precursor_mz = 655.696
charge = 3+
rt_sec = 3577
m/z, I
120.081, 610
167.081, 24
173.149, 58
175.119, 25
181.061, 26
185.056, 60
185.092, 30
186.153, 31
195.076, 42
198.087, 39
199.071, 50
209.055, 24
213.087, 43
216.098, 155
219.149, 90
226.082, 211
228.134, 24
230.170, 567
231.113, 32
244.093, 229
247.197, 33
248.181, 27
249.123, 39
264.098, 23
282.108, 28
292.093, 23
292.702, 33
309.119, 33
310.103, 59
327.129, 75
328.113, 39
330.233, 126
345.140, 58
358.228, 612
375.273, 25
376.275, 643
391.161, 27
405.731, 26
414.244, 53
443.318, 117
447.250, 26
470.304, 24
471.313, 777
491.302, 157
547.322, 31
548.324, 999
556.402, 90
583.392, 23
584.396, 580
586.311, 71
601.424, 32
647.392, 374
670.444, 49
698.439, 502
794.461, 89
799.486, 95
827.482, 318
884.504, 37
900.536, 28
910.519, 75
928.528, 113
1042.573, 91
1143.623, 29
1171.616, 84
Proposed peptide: (+229.16)-QLLNETNEFVGDK(+229.16) (almost certain, 99%)
PTMs: a TMT 6/10/11-plex tag on the N-terminus and a TMT 6/10/11-plex tag on K13
Calculated monoisotopic mass: 1964.0621 Da
Cleavages seen: 12 of 12
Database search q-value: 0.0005
Order not shown by the fragments: none
Interpreted peaks:
- 548.324: y3
- 471.313: b2
- 376.275: y1
- 358.228: b1
- 120.081: immonium F
- 584.396: b3
- 230.170: tag ion
- 698.439: b4
- 647.392: y4
- 827.482: b5
- 244.093: internal NE
- 226.082: internal NE-H2O
- 491.302: y2
- 216.098: internal TN
- 330.233: a1
- 443.318: a2
- 928.528: b6
- 799.486: a5
- 1042.573: b7
- 556.402: a3
- 794.461: y5
- 1171.616: b8
- 327.129: internal NET-H2O
- 910.519: b6-H2O
- 345.140: internal NET
- 670.444: a4
- 198.087: internal TN-H2O
- 1143.623: a8
- 900.536: a6
- 391.161: internal NEF
- 228.134: internal LN

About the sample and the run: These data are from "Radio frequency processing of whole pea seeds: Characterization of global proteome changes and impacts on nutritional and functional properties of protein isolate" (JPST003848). The sample is from Lathyrus oleraceus subsp. oleraceus. The sample: material: seed protein isolate. The enzyme used for digestion was trypsin. Data were collected with HCD fragmentation on Q Exactive.